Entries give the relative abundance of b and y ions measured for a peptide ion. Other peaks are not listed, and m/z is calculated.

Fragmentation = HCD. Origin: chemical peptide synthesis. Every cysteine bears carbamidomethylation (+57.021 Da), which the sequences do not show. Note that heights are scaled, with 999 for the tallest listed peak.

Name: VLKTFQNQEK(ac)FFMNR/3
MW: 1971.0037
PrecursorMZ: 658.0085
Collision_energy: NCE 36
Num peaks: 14
175.12 280 y1
213.16 130 b2
289.16 130 y2
420.20 390 y3
442.30 120 b4
567.27 729 y4
714.34 999 y5
717.43 90 b6
831.47 40 b7
884.44 639 y6
959.53 40 b8
1013.49 390 y7
1141.55 100 y8
1255.59 90 y9

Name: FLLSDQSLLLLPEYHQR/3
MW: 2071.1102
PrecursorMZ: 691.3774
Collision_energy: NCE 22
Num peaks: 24
175.12 23 y1
261.16 534 b2
374.24 102 b3
415.20 159 y6++
461.28 34 b4
471.74 57 y7++
528.29 23 y8++
576.30 23 b5
584.83 23 y9++
603.30 23 y4
641.37 11 y10++
684.89 45 y11++
791.39 11 b7
806.43 125 y13++
829.40 363 y6
849.94 488 y14++
904.48 23 b8
906.49 999 y15++
942.48 68 y7
963.03 57 y16++
1017.56 45 b9
1055.56 34 y8
1130.65 45 b10
1168.65 11 y9

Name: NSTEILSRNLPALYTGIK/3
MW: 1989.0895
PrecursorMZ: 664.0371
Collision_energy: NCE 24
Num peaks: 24
147.11 90 y1
202.08 250 b2
418.27 30 y4
431.76 509 y8++
432.17 50 b4
451.24 60 b8++
488.30 40 y9++
508.26 290 b9++
545.26 60 b5
564.80 240 b10++
581.33 50 y5
613.33 30 b11++
666.89 230 y12++
694.41 60 y6
723.43 330 y13++
765.45 90 y7
779.97 270 y14++
844.49 430 y15++
862.50 999 y8
895.01 549 y16++
901.47 60 b8
1015.52 170 b9
1089.63 30 y10
1128.60 140 b10

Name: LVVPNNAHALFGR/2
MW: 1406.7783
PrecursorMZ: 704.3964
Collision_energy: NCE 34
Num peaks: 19
175.12 40 y1
213.16 769 b2
232.14 50 y2
312.23 40 b3
350.70 30 y6++
379.21 80 y3
386.22 10 y7++
443.24 50 y8++
492.29 80 y4
500.26 120 y9++
548.79 999 y10++
563.33 160 y5
598.32 180 y11++
700.39 190 y6
771.43 80 y7
885.47 90 y8
999.51 80 y9
1096.56 679 y10
1195.63 60 y11

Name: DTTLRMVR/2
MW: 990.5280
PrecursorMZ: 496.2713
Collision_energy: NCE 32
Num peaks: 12
175.12 480 y1
217.08 60 b2
274.19 30 y2
281.17 10 y4++
318.13 20 b3
337.71 30 y5++
388.23 30 y6++
405.23 70 y3
438.76 999 y7++
587.31 40 b5
718.36 40 b6
817.42 90 b7

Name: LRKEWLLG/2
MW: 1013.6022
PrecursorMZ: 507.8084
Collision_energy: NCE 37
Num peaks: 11
189.12 889 y2
264.17 20 b4++
270.19 160 b2
302.21 20 y3
357.21 430 b5++
398.29 200 b3
413.75 819 b6++
470.29 190 b7++
527.33 609 b4
713.41 899 b5
826.49 999 b6

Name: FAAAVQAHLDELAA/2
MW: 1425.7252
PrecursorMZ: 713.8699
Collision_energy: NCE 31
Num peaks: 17
161.09 509 y2
219.11 999 b2
290.15 899 b3
361.19 470 b4
460.26 140 b5
569.30 150 y11++
577.29 400 b11++
768.39 170 y7
796.41 170 b8
909.49 190 b9
967.48 130 y9
1024.52 180 b10
1066.55 120 y10
1137.59 140 y11
1153.56 999 b11
1208.63 260 y12
1266.65 300 b12

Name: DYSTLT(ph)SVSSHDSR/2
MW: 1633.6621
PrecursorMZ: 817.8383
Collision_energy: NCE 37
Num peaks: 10
175.12 140 y1
262.15 999 y2
279.10 539 b2
366.13 90 b3
377.18 110 y3
514.24 160 y4
601.27 250 y5
688.30 849 y6
787.37 340 y7
874.40 519 y8

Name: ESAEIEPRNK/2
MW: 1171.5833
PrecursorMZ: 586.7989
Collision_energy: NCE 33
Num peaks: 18
147.11 50 y1
217.08 90 b2
261.16 20 y2
288.12 120 b3
378.72 60 y6++
417.16 130 b4
417.26 20 y3
443.24 70 y7++
478.76 110 y8++
514.31 999 y4
522.28 100 y9++
530.25 20 b5
643.35 529 y5
756.44 569 y6
885.48 270 y7
956.52 240 y8
1026.49 40 b9
1043.55 50 y9

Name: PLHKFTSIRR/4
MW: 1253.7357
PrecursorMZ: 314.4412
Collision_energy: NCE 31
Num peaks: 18
174.61 40 b3++
175.12 509 y1
211.14 20 b2
222.66 30 y3++
238.65 50 b4++
303.19 10 y7+++
316.70 460 y5++
331.22 30 y2
348.20 60 b3
348.87 809 y8+++
386.57 70 y9+++
390.23 999 y6++
444.30 20 y3
454.28 809 y7++
522.81 130 y8++
531.34 80 y4
632.38 70 y5
779.45 40 y6

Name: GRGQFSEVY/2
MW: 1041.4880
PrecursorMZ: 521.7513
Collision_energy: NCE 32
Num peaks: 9
182.08 420 y1
281.15 90 y2
317.16 20 b6++
381.68 20 b7++
399.21 40 b4
546.28 70 b5
633.31 70 b6
762.35 999 b7
861.42 240 b8

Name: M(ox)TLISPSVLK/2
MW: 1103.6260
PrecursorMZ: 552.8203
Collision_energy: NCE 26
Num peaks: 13
147.11 60 y1
249.09 729 b2
260.20 90 y2
362.17 370 b3
446.30 10 y4
475.26 110 b4
543.35 230 y5
562.29 30 b5
630.38 869 y6
743.47 999 y7
845.44 20 b8
856.55 659 y8
957.60 130 y9